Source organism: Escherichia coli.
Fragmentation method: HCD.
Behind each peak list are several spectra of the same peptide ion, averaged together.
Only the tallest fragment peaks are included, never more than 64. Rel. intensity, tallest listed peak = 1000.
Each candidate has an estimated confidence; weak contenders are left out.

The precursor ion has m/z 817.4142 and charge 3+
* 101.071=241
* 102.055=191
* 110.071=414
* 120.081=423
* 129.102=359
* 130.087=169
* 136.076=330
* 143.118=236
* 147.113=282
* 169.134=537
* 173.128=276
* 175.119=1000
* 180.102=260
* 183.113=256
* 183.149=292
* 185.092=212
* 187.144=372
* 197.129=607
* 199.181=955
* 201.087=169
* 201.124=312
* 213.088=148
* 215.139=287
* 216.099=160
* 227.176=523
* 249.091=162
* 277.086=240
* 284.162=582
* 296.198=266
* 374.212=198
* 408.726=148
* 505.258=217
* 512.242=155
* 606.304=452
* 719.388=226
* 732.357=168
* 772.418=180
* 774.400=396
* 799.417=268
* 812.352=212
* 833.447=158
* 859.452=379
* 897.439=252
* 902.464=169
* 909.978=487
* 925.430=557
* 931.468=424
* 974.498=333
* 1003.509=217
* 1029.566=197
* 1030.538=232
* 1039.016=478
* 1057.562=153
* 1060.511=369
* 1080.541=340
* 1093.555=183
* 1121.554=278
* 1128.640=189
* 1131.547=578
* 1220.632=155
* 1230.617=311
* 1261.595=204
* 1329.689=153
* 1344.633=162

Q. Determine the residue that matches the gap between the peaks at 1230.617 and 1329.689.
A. The match is valine (V): gap 99.072, residue mass 99.068.

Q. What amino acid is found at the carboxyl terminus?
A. R, arginine.

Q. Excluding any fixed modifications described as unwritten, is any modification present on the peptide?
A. Yes, record oxidation on M3, a sodium ion in place of a proton on E5 and carbamidomethylation on C19.

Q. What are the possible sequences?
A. LLM[Oxidation]EETGIPVVVAEDPLTC[Carbamidomethyl]VAR + a sodium ion in place of a proton (+21.982 Da) (site open) - 99%

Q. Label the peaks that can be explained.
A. E immonium = 102.055, internal-PV-CO = 169.134, y1+ = 175.119, internal-DP-CO = 185.092, internal-LT-CO = 187.144, internal-PV = 197.129, a2+ = 199.181, internal-AE = 201.087, internal-DP = 213.088, internal-LT = 215.139, b2+ = 227.176, internal-M[Oxidation]E-CO = 249.091, internal-M[Oxidation]E = 277.086, internal-PVV = 296.198, b3+ = 374.212, y7++ = 408.726, y4+ = 505.258, y5+ = 606.304, y6+ = 719.388, y7-NH3+ = 799.417, b7+ = 812.352, a8+ = 897.439, b8+ = 925.430, y8+ = 931.468, y18++ = 974.498, y19++ = 1039.016, b10-CH4SO+ = 1057.562, y9+ = 1060.511, a10+ = 1093.555, b10+ = 1121.554, y10+ = 1131.547, b11+ = 1220.632, y11+ = 1230.617, y12+ = 1329.689

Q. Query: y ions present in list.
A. y1, y4, y5, y6, y7, y8, y9, y10, y11, y12, y18 and y19.

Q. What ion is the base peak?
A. The peak at m/z 175.119 is y1+: the last residue (R), charge 1+.

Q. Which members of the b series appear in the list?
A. b2, b3, b7, b8, b10 and b11.

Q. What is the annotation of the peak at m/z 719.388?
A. m/z 719.388, ion y6+, the last 6 residues (LTCVAR), charge 1+.